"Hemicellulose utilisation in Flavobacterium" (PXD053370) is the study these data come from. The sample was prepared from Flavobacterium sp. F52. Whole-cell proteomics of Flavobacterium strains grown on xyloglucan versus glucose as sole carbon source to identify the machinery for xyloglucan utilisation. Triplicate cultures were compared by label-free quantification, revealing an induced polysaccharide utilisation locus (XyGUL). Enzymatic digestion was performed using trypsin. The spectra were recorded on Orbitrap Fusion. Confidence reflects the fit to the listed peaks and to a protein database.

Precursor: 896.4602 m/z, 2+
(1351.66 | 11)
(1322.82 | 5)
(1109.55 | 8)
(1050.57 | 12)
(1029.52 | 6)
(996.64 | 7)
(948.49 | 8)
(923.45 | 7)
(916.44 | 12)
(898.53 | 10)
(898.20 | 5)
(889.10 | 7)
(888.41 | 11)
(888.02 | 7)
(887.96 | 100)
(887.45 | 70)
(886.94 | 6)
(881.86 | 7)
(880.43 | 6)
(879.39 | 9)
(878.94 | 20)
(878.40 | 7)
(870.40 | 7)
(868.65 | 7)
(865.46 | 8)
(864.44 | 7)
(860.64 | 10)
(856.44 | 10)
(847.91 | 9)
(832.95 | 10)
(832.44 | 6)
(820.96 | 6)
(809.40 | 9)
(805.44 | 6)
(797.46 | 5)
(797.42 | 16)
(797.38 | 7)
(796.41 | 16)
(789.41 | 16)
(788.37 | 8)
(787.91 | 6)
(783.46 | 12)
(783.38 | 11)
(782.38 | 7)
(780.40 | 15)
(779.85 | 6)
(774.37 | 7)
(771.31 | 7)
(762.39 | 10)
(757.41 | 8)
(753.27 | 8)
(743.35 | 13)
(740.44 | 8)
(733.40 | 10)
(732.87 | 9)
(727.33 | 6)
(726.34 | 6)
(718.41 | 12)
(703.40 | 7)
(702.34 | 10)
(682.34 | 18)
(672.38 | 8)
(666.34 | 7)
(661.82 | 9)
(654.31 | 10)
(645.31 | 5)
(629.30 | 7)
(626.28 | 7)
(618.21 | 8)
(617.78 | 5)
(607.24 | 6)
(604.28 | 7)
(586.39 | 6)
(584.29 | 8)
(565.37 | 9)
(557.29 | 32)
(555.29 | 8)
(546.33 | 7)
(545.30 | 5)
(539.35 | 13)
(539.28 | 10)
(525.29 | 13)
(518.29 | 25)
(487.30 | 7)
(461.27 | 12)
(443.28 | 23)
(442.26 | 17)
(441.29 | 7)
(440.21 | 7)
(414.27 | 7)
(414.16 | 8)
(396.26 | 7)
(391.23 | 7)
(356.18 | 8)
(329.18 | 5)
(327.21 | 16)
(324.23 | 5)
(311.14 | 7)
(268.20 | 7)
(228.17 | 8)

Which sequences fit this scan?
EAKIDGELMSSLGNSIK, 0.98

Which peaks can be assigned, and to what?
[(329.18, "b3"), (414.27, "a4"), (442.26, "b4"), (461.27, "y4"), (518.29, "y5"), (525.29, "y10(2+)"), (539.28, "b5-18"), (557.29, "b5"), (629.30, "b12-17(2+)"), (666.34, "b13(2+)"), (718.41, "y7"), (726.34, "b7-17"), (743.35, "b7"), (787.91, "y15-17(2+)"), (796.41, "y15(2+)"), (805.44, "y8"), (856.44, "b8"), (887.45, "precursor-18(2+)"), (887.96, "precursor-17(2+)")]

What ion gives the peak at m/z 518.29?
That peak, m/z 518.29, is y5: the last 5 residues (GNSIK), charge 1+.

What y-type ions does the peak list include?
y4, y5, y7, y8, y10 and y15.